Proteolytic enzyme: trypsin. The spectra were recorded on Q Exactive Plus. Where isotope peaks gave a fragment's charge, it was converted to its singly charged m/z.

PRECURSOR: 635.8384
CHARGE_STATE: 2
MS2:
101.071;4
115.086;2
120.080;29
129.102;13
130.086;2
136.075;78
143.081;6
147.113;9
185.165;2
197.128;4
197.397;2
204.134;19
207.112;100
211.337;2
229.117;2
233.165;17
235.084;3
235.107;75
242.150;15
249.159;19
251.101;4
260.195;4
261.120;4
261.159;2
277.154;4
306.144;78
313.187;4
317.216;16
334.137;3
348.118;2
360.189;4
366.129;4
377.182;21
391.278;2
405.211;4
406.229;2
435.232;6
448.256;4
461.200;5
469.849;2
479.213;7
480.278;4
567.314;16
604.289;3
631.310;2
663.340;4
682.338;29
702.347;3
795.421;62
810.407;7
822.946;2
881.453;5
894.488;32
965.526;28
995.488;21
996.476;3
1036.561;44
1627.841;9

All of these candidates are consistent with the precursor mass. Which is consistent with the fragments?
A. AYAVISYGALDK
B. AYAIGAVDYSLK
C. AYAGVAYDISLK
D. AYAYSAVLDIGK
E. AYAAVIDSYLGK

Option E. The matched b and y ions number 6 for A, 7 for B, 6 for C, 7 for D and 13 for E.

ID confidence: firm
Assignments: 147.113 y_1 | 204.134 y_2 | 317.216 y_3 | 480.278 y_4 | 567.314 y_5 | 682.338 y_6 | 795.421 y_7 | 894.488 y_8 | 965.526 y_9 | 1036.561 y_10 | 235.107 b_2 | 306.144 b_3 | 377.182 b_4 | 129.102 y_1-H2O | 130.086 y_1-NH3 | 207.112 a_2 | 115.086 internal-AA-CO | 143.081 internal-AA | 229.117 internal-ID | 242.150 internal-AAV | 249.159 internal-YL-CO | 251.101 internal-SY | 277.154 internal-YL | 348.118 internal-DSY-H2O | 366.129 internal-DSY | 405.211 internal-YAAV | 479.213 internal-IDSY | 136.075 immonium Y